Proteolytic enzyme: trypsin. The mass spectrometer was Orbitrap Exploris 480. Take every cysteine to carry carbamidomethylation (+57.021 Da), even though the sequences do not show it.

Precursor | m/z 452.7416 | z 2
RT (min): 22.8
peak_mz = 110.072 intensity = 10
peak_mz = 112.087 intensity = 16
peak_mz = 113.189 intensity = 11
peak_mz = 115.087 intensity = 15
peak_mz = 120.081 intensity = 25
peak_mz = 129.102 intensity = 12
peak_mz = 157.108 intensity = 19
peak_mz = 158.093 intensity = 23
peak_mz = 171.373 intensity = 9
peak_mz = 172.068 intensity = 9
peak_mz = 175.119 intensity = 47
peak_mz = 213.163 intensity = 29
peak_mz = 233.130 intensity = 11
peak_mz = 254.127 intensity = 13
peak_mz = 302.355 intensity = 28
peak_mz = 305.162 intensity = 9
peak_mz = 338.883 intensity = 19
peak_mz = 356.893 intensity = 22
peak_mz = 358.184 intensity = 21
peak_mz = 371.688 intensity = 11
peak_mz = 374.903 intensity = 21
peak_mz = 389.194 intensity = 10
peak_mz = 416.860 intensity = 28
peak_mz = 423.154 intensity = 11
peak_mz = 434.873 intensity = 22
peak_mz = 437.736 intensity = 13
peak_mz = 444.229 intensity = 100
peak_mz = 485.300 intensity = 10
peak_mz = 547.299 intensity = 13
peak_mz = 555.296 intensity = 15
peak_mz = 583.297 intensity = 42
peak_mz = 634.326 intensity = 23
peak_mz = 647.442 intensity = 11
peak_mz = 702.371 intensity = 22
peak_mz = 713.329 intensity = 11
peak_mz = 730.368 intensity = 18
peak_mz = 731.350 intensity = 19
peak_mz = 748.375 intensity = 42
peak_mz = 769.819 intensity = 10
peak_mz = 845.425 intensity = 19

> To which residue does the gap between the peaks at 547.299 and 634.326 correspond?
The step is 87.027; serine (S) has residue mass 87.032 and matches it.

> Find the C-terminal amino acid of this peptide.
That is arginine (R).

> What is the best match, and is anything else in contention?
RNSPQFR
Posterior probability: 99%

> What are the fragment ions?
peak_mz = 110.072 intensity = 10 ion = unassigned
peak_mz = 112.087 intensity = 16 ion = immonium R-NH3
peak_mz = 113.189 intensity = 11 ion = unassigned
peak_mz = 115.087 intensity = 15 ion = unassigned
peak_mz = 120.081 intensity = 25 ion = immonium F
peak_mz = 129.102 intensity = 12 ion = unassigned
peak_mz = 157.108 intensity = 19 ion = y1-H2O
peak_mz = 158.093 intensity = 23 ion = y1-NH3
peak_mz = 171.373 intensity = 9 ion = unassigned
peak_mz = 172.068 intensity = 9 ion = unassigned
peak_mz = 175.119 intensity = 47 ion = y1
peak_mz = 213.163 intensity = 29 ion = unassigned
peak_mz = 233.130 intensity = 11 ion = unassigned
peak_mz = 254.127 intensity = 13 ion = b2-NH3
peak_mz = 302.355 intensity = 28 ion = unassigned
peak_mz = 305.162 intensity = 9 ion = y2-NH3
peak_mz = 338.883 intensity = 19 ion = unassigned
peak_mz = 356.893 intensity = 22 ion = unassigned
peak_mz = 358.184 intensity = 21 ion = b3
peak_mz = 371.688 intensity = 11 ion = unassigned
peak_mz = 374.903 intensity = 21 ion = unassigned
peak_mz = 389.194 intensity = 10 ion = unassigned
peak_mz = 416.860 intensity = 28 ion = unassigned
peak_mz = 423.154 intensity = 11 ion = unassigned
peak_mz = 434.873 intensity = 22 ion = unassigned
peak_mz = 437.736 intensity = 13 ion = unassigned
peak_mz = 444.229 intensity = 100 ion = prec-NH3++
peak_mz = 485.300 intensity = 10 ion = unassigned
peak_mz = 547.299 intensity = 13 ion = y4
peak_mz = 555.296 intensity = 15 ion = unassigned
peak_mz = 583.297 intensity = 42 ion = b5
peak_mz = 634.326 intensity = 23 ion = y5
peak_mz = 647.442 intensity = 11 ion = unassigned
peak_mz = 702.371 intensity = 22 ion = a6
peak_mz = 713.329 intensity = 11 ion = unassigned
peak_mz = 730.368 intensity = 18 ion = b6
peak_mz = 731.350 intensity = 19 ion = y6-NH3
peak_mz = 748.375 intensity = 42 ion = y6
peak_mz = 769.819 intensity = 10 ion = unassigned
peak_mz = 845.425 intensity = 19 ion = unassigned

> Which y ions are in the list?
y1, y4, y5 and y6.

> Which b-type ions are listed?
b3, b5 and b6.

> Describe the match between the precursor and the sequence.
The computed m/z is 452.7410; the error is therefore +1.3 ppm.

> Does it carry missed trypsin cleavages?
1, located after R1.